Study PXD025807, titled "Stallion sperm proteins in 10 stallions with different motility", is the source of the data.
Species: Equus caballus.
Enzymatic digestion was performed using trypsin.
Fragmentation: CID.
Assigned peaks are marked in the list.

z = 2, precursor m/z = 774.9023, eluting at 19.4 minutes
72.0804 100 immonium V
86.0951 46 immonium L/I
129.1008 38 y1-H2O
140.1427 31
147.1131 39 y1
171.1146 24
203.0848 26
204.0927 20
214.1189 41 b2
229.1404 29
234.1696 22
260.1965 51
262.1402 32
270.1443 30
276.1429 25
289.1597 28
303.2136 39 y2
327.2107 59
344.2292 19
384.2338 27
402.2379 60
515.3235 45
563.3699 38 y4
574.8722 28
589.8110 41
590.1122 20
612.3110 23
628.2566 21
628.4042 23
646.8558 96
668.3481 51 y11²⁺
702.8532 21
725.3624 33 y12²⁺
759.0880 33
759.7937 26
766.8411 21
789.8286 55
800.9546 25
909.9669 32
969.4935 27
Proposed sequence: VNLNSEEEALFRK
Match confidence: 0.90
Chemical formula: C67H109N19O23; Calculated mass: 1547.7944 Da; Mass error: -2.8 ppm; Matched intensity: 29%; Cleavages seen: 5 of 12; Precursor neutral mass: 1547.790 Da